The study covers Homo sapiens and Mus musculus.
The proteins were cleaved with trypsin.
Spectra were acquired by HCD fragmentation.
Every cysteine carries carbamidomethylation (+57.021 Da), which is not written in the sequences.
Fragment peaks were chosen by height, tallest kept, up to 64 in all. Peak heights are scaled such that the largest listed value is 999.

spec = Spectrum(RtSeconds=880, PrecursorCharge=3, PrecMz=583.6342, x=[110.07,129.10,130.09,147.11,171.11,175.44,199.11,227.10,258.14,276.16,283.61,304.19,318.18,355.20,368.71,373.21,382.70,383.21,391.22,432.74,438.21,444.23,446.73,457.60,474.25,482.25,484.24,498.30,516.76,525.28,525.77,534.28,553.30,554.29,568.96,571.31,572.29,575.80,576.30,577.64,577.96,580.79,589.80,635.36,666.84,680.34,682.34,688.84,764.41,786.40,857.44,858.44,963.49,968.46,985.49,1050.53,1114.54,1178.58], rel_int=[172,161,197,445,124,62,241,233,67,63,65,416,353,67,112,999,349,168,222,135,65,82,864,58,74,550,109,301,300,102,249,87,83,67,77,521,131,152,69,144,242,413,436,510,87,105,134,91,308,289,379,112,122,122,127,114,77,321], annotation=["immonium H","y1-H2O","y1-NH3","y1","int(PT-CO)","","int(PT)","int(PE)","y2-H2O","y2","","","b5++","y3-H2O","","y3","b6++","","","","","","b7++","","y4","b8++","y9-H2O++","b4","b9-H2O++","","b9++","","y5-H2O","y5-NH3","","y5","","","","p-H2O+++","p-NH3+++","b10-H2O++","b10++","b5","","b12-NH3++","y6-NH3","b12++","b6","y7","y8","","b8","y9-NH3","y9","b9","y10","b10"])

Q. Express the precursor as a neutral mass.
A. 1747.881 Da, calculated as (m/z − 1.00728) × 3.

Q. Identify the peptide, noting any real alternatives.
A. LRVEHEQASQPTPEK, firm

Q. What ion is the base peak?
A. For m/z 373.21, the assignment is y3: the last 3 residues (PEK), charge 1+.

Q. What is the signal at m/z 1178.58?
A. Peak at m/z 1178.58, assigned b10: the first 10 residues (LRVEHEQASQ), charge 1+.

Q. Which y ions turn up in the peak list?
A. y1, y2, y3, y4, y5, y7, y8, y9 and y10.